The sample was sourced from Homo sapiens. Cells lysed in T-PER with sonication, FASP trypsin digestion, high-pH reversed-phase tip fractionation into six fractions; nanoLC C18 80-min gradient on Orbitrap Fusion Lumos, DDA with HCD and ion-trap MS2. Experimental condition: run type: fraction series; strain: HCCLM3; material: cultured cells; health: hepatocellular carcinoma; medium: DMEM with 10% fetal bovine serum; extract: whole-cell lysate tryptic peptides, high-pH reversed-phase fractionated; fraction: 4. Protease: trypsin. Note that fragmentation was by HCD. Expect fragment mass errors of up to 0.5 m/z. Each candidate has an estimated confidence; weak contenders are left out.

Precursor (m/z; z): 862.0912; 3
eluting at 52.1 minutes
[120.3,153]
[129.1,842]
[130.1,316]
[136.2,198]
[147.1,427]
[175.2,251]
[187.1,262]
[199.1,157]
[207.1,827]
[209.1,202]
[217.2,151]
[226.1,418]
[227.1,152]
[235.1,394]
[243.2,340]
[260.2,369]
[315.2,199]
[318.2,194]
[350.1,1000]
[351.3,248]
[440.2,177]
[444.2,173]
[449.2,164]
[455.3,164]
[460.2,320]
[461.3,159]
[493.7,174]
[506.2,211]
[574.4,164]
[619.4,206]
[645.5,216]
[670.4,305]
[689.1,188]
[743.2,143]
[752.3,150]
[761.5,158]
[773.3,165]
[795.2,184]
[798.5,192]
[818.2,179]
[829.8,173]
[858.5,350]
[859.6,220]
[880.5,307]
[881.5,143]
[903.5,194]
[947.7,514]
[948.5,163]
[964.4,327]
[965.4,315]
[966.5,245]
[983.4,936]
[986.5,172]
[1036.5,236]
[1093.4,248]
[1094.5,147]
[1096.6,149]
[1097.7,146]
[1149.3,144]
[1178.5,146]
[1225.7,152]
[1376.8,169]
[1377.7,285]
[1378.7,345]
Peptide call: SFDVNKPGC[+57.0215]EVDDLKGGVAGGSILK and a sodium ion in place of a proton (+21.982 Da), position not fixed by the fragments
Confidence: probable, 90%
Measured neutral mass: 2583.252 Da
Matched peaks: 129.1 (y1-H2O) | 147.1 (y1) | 187.1 (y3++) | 207.1 (a2) | 217.2 (b2-H2O) | 235.1 (b2) | 243.2 (y2-NH3) | 260.2 (y2) | 350.1 (b3) | 351.3 (b3 M+1) | 449.2 (b4) | 460.2 (y4) | 574.4 (y6) | 645.5 (y7) | 743.2 (b13++) | 858.5 (y10) | 859.6 (y10 M+1) | 947.7 (y19++) | 986.5 (y11)